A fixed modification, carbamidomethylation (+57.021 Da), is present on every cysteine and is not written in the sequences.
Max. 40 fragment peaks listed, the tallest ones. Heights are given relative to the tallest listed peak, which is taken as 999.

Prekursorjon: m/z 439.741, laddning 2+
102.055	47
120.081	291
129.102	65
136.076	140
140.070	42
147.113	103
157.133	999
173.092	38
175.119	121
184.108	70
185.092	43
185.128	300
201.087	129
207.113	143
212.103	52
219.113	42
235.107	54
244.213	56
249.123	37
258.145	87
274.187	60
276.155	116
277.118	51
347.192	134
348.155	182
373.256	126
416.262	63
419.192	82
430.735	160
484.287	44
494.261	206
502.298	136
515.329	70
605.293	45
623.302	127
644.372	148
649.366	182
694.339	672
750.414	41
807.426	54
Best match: QTFEVVR (99%)
Modified residues: none
Elemental formula: C39H63N11O12
Calculated mass: 877.4658 Da
Matched intensity: 23%
Bond coverage: 6 of 6
Protein: Ikappab kinase complex-associated protein (EHI_151220, C4LSG5)
Observed mass: 877.467 Da
Residues the ladder does not order: none
Fragment assignments: {"120.081": "F immonium", "649.366": "y5", "430.735": "p-H2O²⁺", "502.298": "y4", "373.256": "y3", "175.119": "y1", "274.187": "y2", "212.103": "b2-H2O", "102.055": "E immonium", "605.293": "b5", "484.287": "y4-H2O", "750.414": "y6"}
Apparently also in the isolation window: ALAEFAEK (2+), giving y1 147.113, b2 185.128, y2 276.155, y3 347.192, y4 494.261, y5 623.302, y6 694.339, y7 807.426

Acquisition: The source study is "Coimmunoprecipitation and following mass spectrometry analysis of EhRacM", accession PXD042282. The sample under study is from Entamoeba histolytica HM-1:IMSS. Experimental condition: strain: HM-1:IMSS; material: trophozoites; genotype: empty vector (pEhEx-HA mock); treatment: DSP crosslinking; medium: BIS medium; extract: anti-HA co-immunoprecipitation eluate. Protease for the digest: trypsin. Data were collected on Orbitrap Fusion Lumos.